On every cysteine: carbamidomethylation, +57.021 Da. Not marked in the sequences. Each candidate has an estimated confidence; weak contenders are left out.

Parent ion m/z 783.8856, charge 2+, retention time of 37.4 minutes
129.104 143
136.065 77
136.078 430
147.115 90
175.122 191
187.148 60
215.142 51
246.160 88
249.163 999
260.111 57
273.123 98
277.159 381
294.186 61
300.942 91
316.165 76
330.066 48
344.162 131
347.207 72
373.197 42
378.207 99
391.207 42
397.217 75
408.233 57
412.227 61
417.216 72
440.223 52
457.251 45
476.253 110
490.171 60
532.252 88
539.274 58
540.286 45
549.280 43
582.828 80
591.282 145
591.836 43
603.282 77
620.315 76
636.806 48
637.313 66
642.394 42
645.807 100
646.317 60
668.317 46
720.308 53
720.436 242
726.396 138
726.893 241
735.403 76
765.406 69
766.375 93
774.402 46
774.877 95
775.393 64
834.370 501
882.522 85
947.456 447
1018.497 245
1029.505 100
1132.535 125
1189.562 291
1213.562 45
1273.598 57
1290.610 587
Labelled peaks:
m/z 175.122: y1
m/z 246.160: y2
m/z 347.207: y3
m/z 476.253: y4
m/z 591.282: y5
m/z 834.370: y7
m/z 947.456: y8
m/z 1018.497: y9
m/z 1132.535: y10
m/z 1189.562: y11
m/z 1290.610: y12
m/z 645.807: y12++
m/z 277.159: b2
m/z 378.207: b3
m/z 549.280: b5
m/z 620.315: b6
m/z 636.806: y12-H2O++
m/z 417.216: b4-H2O
m/z 532.252: b5-NH3
m/z 603.282: b6-NH3
m/z 249.163: a2
m/z 774.877: prec-H2O++
m/z 187.148: IT-CO internal
m/z 215.142: IT internal
m/z 273.123: TGN internal
m/z 344.162: TGNA internal
m/z 136.078: Imm-Y
m/z 637.313: y12-H2O++ iso1
Candidate peptides: {"YITGNALNEDETAR": 0.99}
Mods: none; Chemical formula: C65H103N19O26; Monoisotopic mass: 1565.7322 Da; Error: +15.6 ppm; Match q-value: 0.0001; Taxon: Brochothrix thermosphacta

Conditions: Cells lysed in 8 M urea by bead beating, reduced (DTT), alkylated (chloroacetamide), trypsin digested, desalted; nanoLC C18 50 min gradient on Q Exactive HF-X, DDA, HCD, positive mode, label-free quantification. Experimental condition: material: bacterial cells; medium: meat simulation medium; time: exponential growth phase. Cleaved with trypsin. Instrument: Q Exactive HF-X; fragmentation: HCD.